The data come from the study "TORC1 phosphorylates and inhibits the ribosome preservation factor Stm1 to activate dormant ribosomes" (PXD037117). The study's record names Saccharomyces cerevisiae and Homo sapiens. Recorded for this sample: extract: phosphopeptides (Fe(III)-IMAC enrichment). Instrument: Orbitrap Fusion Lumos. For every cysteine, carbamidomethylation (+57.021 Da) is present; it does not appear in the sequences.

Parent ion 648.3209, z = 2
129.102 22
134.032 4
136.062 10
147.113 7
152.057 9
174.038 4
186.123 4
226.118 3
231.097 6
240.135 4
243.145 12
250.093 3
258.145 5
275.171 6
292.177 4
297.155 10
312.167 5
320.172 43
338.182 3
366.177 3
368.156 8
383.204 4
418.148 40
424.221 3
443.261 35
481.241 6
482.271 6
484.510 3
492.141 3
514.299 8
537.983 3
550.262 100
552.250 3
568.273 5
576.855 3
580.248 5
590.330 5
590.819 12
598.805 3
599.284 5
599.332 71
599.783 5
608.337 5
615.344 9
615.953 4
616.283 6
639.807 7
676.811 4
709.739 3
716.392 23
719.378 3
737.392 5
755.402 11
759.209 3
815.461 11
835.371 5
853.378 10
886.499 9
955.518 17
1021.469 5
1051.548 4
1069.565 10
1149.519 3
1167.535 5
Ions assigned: 599.332 [p-H3PO4++], 443.261 [y4], 716.392 [y7], 129.102 [y1-H2O], 955.518 [y10-H3PO4], 243.145 [b2], 815.461 [y8], 755.402 [b8-H3PO4], 1069.565 [y11-H3PO4], 853.378 [b8], 297.155 [int. PAQ], 615.344 [y6], 886.499 [y9], 514.299 [y5], 147.113 [y1], 639.807 [p-NH3++], 275.171 [y2], 482.271 [b5-H3PO4], 835.371 [b8-H2O], 258.145 [y2-NH3], 1167.535 [y11], 1021.469 [b10], 580.248 [b5], 312.167 [b3-H3PO4], 1051.548 [b11-H3PO4], 383.204 [b4-H3PO4], 240.135 [int. APA], 552.250 [a5], 1149.519 [b11], 226.118 [b2-NH3]
Shortlist:
- KNS(+79.97)AVTTAPAQK (confident, 99%)
Modified residues: phosphorylation on S3 | Precursor mass error: -0.8 ppm | Neutral mass: 1294.627 Da | Order taken from the database: P9-A10